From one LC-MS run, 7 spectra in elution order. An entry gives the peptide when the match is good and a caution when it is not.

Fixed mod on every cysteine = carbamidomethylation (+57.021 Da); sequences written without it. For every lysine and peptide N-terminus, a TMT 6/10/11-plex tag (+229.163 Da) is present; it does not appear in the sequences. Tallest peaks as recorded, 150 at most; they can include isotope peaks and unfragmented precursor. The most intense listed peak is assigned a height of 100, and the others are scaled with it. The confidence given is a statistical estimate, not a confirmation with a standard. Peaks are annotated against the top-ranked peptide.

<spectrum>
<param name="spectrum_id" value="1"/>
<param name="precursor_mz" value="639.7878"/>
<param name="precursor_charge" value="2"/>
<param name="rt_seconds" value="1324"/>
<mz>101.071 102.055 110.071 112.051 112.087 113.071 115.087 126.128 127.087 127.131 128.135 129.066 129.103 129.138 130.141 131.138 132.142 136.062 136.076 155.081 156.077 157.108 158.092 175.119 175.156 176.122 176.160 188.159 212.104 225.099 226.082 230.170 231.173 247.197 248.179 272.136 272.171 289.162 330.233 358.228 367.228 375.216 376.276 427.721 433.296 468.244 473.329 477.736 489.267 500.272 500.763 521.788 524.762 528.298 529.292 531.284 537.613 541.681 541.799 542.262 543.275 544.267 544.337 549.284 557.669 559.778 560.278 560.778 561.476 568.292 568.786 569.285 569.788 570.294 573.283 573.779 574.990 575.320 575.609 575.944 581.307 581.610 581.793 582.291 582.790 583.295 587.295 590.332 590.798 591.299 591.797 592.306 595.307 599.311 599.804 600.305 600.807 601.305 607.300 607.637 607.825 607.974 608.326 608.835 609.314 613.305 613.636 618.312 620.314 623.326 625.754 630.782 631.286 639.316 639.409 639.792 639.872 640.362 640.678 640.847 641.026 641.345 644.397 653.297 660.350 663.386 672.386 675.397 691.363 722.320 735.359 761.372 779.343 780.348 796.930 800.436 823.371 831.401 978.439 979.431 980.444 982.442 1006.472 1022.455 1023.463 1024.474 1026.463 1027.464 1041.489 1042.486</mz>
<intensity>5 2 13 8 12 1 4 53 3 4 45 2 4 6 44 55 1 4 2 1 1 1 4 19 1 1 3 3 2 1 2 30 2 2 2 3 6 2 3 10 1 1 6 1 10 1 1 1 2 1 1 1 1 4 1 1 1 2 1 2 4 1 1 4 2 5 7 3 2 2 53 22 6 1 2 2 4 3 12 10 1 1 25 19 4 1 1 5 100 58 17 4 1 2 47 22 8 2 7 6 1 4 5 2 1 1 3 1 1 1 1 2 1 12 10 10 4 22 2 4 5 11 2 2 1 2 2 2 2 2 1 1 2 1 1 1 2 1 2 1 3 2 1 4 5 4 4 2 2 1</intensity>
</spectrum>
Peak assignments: y1 (175.119), y2 (289.162), y5 (653.297), b1 (358.228), y1-H2O (157.108), y1-NH3 (158.092), y2-NH3 (272.136), y6-H3PO4 (722.320), y7-H3PO4 (823.371), b3-H3PO4 (528.298), b4-H3PO4 (691.363), b7-H3PO4 (1006.472), a1 (330.233), precursor-H3PO4 2+ (590.798), precursor-H2O 2+ (630.782), precursor 2+ (639.792), imm(Q) (101.071), imm(R-NH3) (112.087), imm(Y) (136.076), cleaved tag (230.170), reporter (126.128), reporter (127.131), reporter (128.135), reporter (129.138), reporter (130.141), reporter (131.138), reporter iso1 (132.142), y1 iso1 (176.122), cleaved tag iso1 (231.173), precursor-H3PO4 2+ iso1 (591.299), precursor-H3PO4 2+ iso2 (591.797), precursor-H2O 2+ iso1 (631.286)
Rank 1: QTS(ph)YSNNR, 80% or QT(ph)SYSNNR, 15% or QTSYS(ph)NNR, 5%
The site of the modification is ambiguous.
Protein match: Vasopressin V1a receptor (Avpr1a, Q62463)
Neutral mass: 1277.561 Da

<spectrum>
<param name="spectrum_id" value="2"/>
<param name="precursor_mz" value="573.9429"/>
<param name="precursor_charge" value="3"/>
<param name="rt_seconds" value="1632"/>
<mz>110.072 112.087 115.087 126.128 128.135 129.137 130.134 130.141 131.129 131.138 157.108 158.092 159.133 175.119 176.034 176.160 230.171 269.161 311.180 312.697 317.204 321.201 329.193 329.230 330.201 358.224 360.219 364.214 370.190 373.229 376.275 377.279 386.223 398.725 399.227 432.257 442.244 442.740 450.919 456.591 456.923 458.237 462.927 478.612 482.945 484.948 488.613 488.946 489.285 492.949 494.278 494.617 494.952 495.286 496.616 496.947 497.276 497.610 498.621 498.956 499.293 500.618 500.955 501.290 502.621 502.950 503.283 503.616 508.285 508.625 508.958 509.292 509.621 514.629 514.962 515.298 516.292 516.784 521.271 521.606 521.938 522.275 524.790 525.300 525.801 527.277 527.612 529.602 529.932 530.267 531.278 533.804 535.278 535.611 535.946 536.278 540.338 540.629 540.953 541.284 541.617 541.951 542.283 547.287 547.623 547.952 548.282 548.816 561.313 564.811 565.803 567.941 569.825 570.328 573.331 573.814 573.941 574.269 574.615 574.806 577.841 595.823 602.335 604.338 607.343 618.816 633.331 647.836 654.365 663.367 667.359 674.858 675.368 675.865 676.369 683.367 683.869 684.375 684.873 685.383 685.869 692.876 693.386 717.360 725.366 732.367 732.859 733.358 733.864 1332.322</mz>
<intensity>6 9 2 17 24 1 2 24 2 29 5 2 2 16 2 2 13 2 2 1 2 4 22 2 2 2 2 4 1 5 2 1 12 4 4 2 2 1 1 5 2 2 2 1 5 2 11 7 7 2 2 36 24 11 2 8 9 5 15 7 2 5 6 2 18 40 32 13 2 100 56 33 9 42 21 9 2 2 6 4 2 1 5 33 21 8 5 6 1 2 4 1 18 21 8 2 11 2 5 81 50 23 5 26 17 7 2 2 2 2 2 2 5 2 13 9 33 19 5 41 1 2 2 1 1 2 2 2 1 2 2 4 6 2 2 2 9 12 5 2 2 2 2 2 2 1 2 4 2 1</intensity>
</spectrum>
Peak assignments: y1 (175.119), y3 (329.193), y4 (458.237), y6 2+ (364.214), y10 2+ (618.816), b1 (317.204), b4 2+ (370.190), y1-H2O (157.108), y1-NH3 (158.092), y7-H3PO4 2+ (398.725), y8-H3PO4 2+ (442.244), y10-H3PO4 2+ (569.825), b2-H3PO4 (386.223), b4-H3PO4 2+ (321.201), precursor-H3PO4 3+ (541.284), precursor-H2O 3+ (567.941), precursor 3+ (573.941), imm(R-NH3) (112.087), cleaved tag (230.171), reporter (126.128), reporter (128.135), reporter (129.137), reporter (130.134), reporter (130.141), reporter (131.138), y7-H3PO4 2+ iso1 (399.227), precursor-H3PO4 3+ iso1 (541.617), precursor-H3PO4 3+ iso2 (541.951), precursor-H3PO4 3+ iso3 (542.283), y10-H3PO4 2+ iso1 (570.328)
Rank 1: SS(ph)VRSS(ph)LREPGR, 80% or SS(ph)VRS(ph)SLREPGR, 20%
The site of the modification is ambiguous.
Protein match: Plakophilin-2 (Pkp2, Q9CQ73)
Neutral mass: 1718.807 Da

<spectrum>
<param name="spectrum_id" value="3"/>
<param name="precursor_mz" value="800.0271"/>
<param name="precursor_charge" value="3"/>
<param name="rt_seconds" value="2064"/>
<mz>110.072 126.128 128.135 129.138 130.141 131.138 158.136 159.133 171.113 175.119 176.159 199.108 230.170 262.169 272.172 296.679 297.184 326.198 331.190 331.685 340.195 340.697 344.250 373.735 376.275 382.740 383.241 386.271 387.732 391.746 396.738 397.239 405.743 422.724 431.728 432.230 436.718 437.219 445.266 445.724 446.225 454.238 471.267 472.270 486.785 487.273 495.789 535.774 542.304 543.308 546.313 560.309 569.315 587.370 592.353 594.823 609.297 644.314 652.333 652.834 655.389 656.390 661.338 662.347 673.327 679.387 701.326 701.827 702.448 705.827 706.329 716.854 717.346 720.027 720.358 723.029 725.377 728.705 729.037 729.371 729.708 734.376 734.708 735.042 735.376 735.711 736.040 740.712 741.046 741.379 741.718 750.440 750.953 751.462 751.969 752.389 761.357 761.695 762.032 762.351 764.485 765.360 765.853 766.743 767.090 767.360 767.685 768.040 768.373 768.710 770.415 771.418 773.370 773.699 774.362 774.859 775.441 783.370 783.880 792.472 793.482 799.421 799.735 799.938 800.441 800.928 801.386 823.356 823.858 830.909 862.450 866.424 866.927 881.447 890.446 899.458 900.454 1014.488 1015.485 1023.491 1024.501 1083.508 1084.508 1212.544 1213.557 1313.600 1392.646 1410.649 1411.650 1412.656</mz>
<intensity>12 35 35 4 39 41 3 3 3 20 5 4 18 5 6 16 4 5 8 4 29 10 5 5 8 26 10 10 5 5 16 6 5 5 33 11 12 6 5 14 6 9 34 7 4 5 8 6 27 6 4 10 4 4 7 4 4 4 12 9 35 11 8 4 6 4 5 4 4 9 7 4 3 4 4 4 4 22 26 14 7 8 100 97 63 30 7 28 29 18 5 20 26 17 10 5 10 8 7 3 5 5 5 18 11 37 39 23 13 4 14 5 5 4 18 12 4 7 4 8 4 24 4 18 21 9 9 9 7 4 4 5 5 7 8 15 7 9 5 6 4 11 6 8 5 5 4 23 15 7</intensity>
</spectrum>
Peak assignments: y1 (175.119), y4 (471.267), y5 (542.304), y6 (655.389), y7 (770.415), y8 (899.458), y9 (1014.488), b1 (386.271), b2 2+ (262.169), b5 (890.446), b5 2+ (445.724), b8 2+ (609.297), y4-NH3 (454.238), y8-H2O (881.447), y10-H3PO4 (1083.508), y11-H3PO4 (1212.544), y12-H3PO4 (1313.600), y13-H3PO4 (1410.649), y13-H3PO4 2+ (705.827), b3-H3PO4 (592.353), b3-H3PO4 2+ (296.679), b4-H3PO4 (679.387), b4-H3PO4 2+ (340.195), b5-H3PO4 (792.472), b5-H3PO4 2+ (396.738), b5-H2O 2+ (436.718), b6-H3PO4 2+ (445.266), b7-H3PO4 2+ (495.789), b7-H2O 2+ (535.774), b8-H3PO4 2+ (560.309), b10-H3PO4 2+ (701.326), b12-H3PO4 2+ (823.356), a5 (862.450), precursor-H3PO4 3+ (767.360), int. PT-CO (171.113), int. PT (199.108), imm(H) (110.072), cleaved tag (230.170), reporter (126.128), reporter (128.135), reporter (129.138), reporter (130.141), reporter (131.138), b3-H3PO4 2+ iso1 (297.184), b4-H3PO4 2+ iso1 (340.697), b5-H3PO4 2+ iso1 (397.239), b5-H2O 2+ iso1 (437.219), b5 2+ iso1 (446.225), y4 iso1 (472.270), y5 iso1 (543.308), y6 iso1 (656.390), b10-H3PO4 2+ iso1 (701.827), y13-H3PO4 2+ iso1 (706.329), y7 iso1 (771.418), b5-H3PO4 iso1 (793.482), b12-H3PO4 2+ iso1 (823.858), y8 iso1 (900.454), y9 iso1 (1015.485), y10-H3PO4 iso1 (1084.508), y11-H3PO4 iso1 (1213.557), y13-H3PO4 iso1 (1411.650), y13-H3PO4 iso2 (1412.656)
Rank 1: RHS(ph)SLPTES(ph)DEDIAPAQR, 99%
Intensity explained: 41%
Backbone bonds with an ion: 11 of 17
Protein match: AP-3 complex subunit delta-1 (Ap3d1, O54774)
Neutral mass: 2397.059 Da

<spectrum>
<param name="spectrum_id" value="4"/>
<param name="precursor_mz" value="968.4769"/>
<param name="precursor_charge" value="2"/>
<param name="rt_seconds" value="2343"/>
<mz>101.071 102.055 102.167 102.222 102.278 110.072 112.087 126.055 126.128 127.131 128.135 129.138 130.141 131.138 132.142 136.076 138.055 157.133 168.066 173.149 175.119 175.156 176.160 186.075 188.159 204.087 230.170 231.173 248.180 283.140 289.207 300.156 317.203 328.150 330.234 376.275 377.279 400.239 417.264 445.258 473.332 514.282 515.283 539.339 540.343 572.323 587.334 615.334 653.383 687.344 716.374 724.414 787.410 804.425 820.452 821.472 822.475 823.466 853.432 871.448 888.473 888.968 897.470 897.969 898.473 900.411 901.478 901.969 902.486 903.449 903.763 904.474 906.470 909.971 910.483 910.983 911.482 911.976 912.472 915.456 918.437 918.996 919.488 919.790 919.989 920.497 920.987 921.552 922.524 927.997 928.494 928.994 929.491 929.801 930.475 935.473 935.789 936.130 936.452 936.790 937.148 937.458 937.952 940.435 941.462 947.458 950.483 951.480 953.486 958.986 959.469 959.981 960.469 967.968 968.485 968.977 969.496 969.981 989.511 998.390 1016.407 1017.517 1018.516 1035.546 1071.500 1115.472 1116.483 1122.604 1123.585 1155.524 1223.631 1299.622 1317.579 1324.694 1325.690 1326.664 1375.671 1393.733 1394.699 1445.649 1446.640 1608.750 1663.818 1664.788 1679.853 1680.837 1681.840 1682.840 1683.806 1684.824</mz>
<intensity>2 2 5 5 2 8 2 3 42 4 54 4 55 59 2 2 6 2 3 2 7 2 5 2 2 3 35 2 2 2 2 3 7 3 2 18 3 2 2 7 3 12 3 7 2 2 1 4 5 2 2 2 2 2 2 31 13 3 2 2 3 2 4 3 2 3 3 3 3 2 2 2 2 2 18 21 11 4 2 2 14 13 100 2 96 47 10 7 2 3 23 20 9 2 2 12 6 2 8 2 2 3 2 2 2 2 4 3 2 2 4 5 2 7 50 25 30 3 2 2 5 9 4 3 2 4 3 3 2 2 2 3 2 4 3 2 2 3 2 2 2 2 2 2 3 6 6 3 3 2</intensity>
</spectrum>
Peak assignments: y1 (376.275), y2 (539.339), y3 (653.383), y4 (724.414), y5 (821.472), y7 (1035.546), y8 (1122.604), y9 (1223.631), y10 (1324.694), b1 (317.203), b2 (445.258), b7 (1016.407), b8 (1115.472), y11-H3PO4 (1393.733), b3-H3PO4 (514.282), b4-H3PO4 (615.334), b5-H3PO4 (716.374), b7-H3PO4 (918.437), b7-H2O (998.390), b8-H3PO4 (1017.517), b11-H3PO4 (1299.622), a1 (289.207), a2 (417.264), precursor-H3PO4 2+ (919.488), precursor-H2O 2+ (959.469), int. PAN (283.140), imm(Q) (101.071), imm(Y) (136.076), cleaved tag (230.170), reporter (126.128), reporter (127.131), reporter (128.135), reporter (129.138), reporter (130.141), reporter (131.138), reporter iso1 (132.142), cleaved tag iso1 (231.173), y1 iso1 (377.279), b3-H3PO4 iso1 (515.283), y2 iso1 (540.343), y5 iso1 (822.475), precursor-H3PO4 2+ iso1 (919.989), precursor-H3PO4 2+ iso2 (920.497), b8-H3PO4 iso1 (1018.516), b8 iso1 (1116.483), y10 iso1 (1325.690)
Rank 1: SQS(ph)TTSDVPANYK, 98%
Intensity explained: 58%
Backbone bonds with an ion: 12 of 12
Protein match: TBC1 domain family, member 22B (Tbc1d22b, Q80VE5)
Neutral mass: 1934.939 Da

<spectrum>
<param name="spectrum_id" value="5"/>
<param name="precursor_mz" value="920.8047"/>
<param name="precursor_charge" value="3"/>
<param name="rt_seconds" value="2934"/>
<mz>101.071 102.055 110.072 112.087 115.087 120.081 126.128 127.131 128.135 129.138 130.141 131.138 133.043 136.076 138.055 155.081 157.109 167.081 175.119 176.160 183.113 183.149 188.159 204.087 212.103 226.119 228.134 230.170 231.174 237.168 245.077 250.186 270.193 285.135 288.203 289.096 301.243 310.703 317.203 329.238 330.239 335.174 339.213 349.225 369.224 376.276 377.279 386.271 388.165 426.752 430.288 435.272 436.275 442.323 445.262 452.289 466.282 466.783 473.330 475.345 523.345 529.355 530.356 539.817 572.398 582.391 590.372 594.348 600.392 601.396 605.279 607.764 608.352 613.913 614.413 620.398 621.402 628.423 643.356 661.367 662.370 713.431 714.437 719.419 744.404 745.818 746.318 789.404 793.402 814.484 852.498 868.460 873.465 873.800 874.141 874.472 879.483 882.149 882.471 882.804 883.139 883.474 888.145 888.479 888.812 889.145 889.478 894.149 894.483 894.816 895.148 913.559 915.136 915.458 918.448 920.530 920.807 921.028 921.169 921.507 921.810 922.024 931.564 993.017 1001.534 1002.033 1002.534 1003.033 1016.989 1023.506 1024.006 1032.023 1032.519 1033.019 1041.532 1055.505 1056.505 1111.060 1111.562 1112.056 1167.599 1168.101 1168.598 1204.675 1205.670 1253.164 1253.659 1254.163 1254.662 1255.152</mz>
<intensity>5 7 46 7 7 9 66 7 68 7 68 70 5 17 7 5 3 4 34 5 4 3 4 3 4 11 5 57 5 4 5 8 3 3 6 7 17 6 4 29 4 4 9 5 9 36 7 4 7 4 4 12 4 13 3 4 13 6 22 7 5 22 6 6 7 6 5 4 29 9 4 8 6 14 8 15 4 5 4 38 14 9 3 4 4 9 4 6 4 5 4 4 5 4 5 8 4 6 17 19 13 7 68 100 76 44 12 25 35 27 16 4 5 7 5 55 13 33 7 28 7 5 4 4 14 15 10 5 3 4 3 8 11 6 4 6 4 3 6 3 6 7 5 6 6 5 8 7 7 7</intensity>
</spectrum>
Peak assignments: y1 (175.119), y2 (288.203), y3 (435.272), y5 (661.367), b1 (329.238), b2 (442.323), b3 (529.355), b4 (600.392), b7 (931.564), b7 2+ (466.282), b8 2+ (539.817), b9 2+ (608.352), y1-H2O (157.109), y2-H2O (270.193), y5-H2O (643.356), y6-H3PO4 (744.404), y17-H3PO4 2+ (1032.023), y19-H3PO4 2+ (1111.060), y20-H3PO4 2+ (1167.599), b16-H3PO4 2+ (1001.534), a1 (301.243), a4 (572.398), precursor-H3PO4 3+ (888.145), precursor-NH3 3+ (915.136), precursor 3+ (920.807), int. HF (285.135), imm(Q) (101.071), imm(E) (102.055), imm(H) (110.072), imm(R-NH3) (112.087), imm(F) (120.081), cleaved tag (230.170), reporter (126.128), reporter (127.131), reporter (128.135), reporter (129.138), reporter (130.141), reporter (131.138), cleaved tag iso1 (231.174), b1 iso1 (330.239), y3 iso1 (436.275), b7 2+ iso1 (466.783), b3 iso1 (530.356), b4 iso1 (601.396), y5 iso1 (662.370), precursor-H3PO4 3+ iso1 (888.479), precursor-H3PO4 3+ iso2 (888.812), precursor-H3PO4 3+ iso3 (889.145), b16-H3PO4 2+ iso1 (1002.033), b16-H3PO4 2+ iso2 (1002.534), b16-H3PO4 2+ iso3 (1003.033), y17-H3PO4 2+ iso1 (1032.519), y17-H3PO4 2+ iso2 (1033.019), y19-H3PO4 2+ iso1 (1111.562), y19-H3PO4 2+ iso2 (1112.056), y20-H3PO4 2+ iso1 (1168.101), y20-H3PO4 2+ iso2 (1168.598)
Rank 1: VLSAPPHFHFGQTNRT(ph)PEFLR, 98%
Intensity explained: 59%
Backbone bonds with an ion: 11 of 20
Protein match: Elongation factor 1-gamma (Eef1g, Q9D8N0)
Neutral mass: 2759.392 Da

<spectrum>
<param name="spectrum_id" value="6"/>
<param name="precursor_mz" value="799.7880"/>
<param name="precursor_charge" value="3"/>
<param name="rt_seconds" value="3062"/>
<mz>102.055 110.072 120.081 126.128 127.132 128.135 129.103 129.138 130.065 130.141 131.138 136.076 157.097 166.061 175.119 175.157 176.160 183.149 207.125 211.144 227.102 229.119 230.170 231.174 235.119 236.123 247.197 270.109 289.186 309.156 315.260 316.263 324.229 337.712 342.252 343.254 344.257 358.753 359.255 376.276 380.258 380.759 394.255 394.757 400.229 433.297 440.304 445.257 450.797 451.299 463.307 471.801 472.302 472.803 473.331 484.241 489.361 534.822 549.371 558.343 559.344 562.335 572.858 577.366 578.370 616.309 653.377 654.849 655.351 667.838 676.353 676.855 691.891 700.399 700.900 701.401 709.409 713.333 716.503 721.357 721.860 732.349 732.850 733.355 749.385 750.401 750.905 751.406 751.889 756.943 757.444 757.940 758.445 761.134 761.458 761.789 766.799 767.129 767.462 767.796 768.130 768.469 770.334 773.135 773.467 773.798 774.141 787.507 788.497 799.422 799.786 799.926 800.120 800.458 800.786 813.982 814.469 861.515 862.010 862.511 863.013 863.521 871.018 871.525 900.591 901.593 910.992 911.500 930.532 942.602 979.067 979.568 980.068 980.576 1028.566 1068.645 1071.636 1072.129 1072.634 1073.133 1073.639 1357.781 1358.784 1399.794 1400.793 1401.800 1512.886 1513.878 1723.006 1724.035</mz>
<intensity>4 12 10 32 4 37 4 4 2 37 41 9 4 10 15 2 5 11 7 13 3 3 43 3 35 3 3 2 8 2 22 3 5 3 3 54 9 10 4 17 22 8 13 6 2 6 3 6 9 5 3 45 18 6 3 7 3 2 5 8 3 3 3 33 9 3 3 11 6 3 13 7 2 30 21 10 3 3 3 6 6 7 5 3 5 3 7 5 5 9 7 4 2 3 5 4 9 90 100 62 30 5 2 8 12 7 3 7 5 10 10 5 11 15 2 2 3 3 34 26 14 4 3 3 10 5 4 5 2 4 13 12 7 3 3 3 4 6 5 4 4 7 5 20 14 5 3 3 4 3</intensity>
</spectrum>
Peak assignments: y1 (175.119), y4 (716.503), y4 2+ (358.753), y6 (942.602), y6 2+ (471.801), y11 2+ (749.385), y14 2+ (910.992), b1 (343.254), b2 (440.304), b3 (577.366), b3 2+ (289.186), b4 2+ (337.712), b5 (787.507), b5 2+ (394.255), b6 (900.591), b6 2+ (450.797), b8 2+ (572.858), y8-H3PO4 (1068.645), y8-H3PO4 2+ (534.822), y11-H3PO4 (1399.794), y11-H3PO4 2+ (700.399), y12-H3PO4 (1512.886), y12-H3PO4 2+ (756.943), y14-H3PO4 (1723.006), y14-H3PO4 2+ (862.010), y15-H3PO4 2+ (930.532), y16-H3PO4 2+ (979.067), b11-H3PO4 (1357.781), a1 (315.260), a3 (549.371), precursor-H3PO4 3+ (767.129), precursor 3+ (799.786), int. PI-CO (183.149), int. PH-CO (207.125), int. PI (211.144), int. PE (227.102), int. PH (235.119), int. PIL (324.229), int. PHPI (445.257), int. PHPIL (558.343), imm(E) (102.055), imm(H) (110.072), imm(F) (120.081), cleaved tag (230.170), reporter (126.128), reporter (127.132), reporter (128.135), reporter (129.138), reporter (130.141), reporter (131.138), cleaved tag iso1 (231.174), int. PH iso1 (236.123), a1 iso1 (316.263), b1 iso1 (344.257), y4 2+ iso1 (359.255), b5 2+ iso1 (394.757), b6 2+ iso1 (451.299), y6 2+ iso1 (472.302), y6 2+ iso2 (472.803), int. PHPIL iso1 (559.344), b3 iso1 (578.370), y11-H3PO4 2+ iso1 (700.900), y11-H3PO4 2+ iso2 (701.401), y12-H3PO4 2+ iso1 (757.444), y12-H3PO4 2+ iso2 (757.940), y12-H3PO4 2+ iso3 (758.445), precursor-H3PO4 3+ iso1 (767.462), precursor-H3PO4 3+ iso2 (767.796), precursor-H3PO4 3+ iso3 (768.130), precursor 3+ iso1 (800.120), precursor 3+ iso2 (800.458), precursor 3+ iso3 (800.786), y14-H3PO4 2+ iso1 (862.511), y14-H3PO4 2+ iso2 (863.013), y14-H3PO4 2+ iso3 (863.521), b6 iso1 (901.593), y14 2+ iso1 (911.500), y16-H3PO4 2+ iso1 (979.568), y16-H3PO4 2+ iso2 (980.068), y16-H3PO4 2+ iso3 (980.576), b11-H3PO4 iso1 (1358.784), y11-H3PO4 iso1 (1400.793), y11-H3PO4 iso2 (1401.800), y12-H3PO4 iso1 (1513.878)
Rank 1: LPHPILPFSGS(ph)PEALKR, 98%
Intensity explained: 78%
Backbone bonds with an ion: 10 of 16
Protein match: FYVE, RhoGEF and PH domain-containing protein 6 (Fgd6, Q69ZL1)
Neutral mass: 2396.342 Da

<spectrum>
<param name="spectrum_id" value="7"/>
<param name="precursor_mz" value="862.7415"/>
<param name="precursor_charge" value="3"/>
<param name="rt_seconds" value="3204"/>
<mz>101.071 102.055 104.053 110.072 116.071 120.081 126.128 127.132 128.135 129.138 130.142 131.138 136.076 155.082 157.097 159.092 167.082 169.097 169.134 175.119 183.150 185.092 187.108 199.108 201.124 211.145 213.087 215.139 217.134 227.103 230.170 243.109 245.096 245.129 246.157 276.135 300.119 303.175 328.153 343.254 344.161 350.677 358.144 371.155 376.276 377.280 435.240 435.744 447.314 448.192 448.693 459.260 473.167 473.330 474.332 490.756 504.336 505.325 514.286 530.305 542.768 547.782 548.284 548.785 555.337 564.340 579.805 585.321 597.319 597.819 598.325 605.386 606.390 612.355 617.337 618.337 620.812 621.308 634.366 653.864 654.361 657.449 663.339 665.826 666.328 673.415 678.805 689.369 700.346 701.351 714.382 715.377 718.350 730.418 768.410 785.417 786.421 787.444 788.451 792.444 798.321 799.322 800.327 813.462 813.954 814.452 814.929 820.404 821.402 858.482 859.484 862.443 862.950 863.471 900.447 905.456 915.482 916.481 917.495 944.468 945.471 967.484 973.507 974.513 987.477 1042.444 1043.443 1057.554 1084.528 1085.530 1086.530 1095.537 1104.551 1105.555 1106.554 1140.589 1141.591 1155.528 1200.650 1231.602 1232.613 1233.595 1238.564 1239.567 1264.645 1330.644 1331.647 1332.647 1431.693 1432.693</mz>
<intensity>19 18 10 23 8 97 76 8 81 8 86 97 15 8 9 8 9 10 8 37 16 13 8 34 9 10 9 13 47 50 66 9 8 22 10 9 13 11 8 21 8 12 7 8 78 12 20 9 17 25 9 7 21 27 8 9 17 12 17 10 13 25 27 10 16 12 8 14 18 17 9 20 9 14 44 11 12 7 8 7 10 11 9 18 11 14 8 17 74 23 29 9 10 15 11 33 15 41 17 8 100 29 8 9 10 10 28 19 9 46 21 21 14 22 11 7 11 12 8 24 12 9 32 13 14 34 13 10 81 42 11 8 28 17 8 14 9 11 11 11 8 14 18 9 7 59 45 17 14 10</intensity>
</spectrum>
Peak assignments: y1 (175.119), y2 (303.175), y4 (530.305), y5 (617.337), y6 (730.418), y7 (787.444), y8 (858.482), y9 (973.507), y10 (1104.551), y11 (1233.595), y12 (1330.644), y12 2+ (665.826), y13 (1431.693), b5 (798.321), b7 (1042.444), b8 (1155.528), b3-H3PO4 (514.286), b4-H3PO4 (585.321), b5-H3PO4 (700.346), b7-H3PO4 (944.468), b8-H3PO4 (1057.554), b9-H2O (1238.564), int. TPE (328.153), int. PEM (358.144), int. PFIT (459.260), int. PEMD (473.167), imm(Q) (101.071), imm(E) (102.055), imm(M) (104.053), imm(F) (120.081), cleaved tag (230.170), reporter (126.128), reporter (127.132), reporter (128.135), reporter (129.138), reporter (130.142), reporter (131.138), y5 iso1 (618.337), y12 2+ iso1 (666.328), b5-H3PO4 iso1 (701.351), y7 iso1 (788.451), b5 iso1 (799.322), b5 iso2 (800.327), y8 iso1 (859.484), b7-H3PO4 iso1 (945.471), y9 iso1 (974.513), b7 iso1 (1043.443), y10 iso1 (1105.555), y10 iso2 (1106.554), b9-H2O iso1 (1239.567), y12 iso1 (1331.647), y12 iso2 (1332.647), y13 iso1 (1432.693)
Rank 1: SQS(ph)ADPFITPEMDAGISNIQR, 70% or S(ph)QSADPFITPEMDAGISNIQR, 25%
The site of the modification is ambiguous.
Protein match: Guanine nucleotide exchange factor subunit RIC1 (Ric1, Q69ZJ7)
Neutral mass: 2585.203 Da

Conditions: The sample analysed here came from Mus musculus. The proteins were cleaved with trypsin. Fragment spectra were generated by HCD and measured on Q Exactive Plus.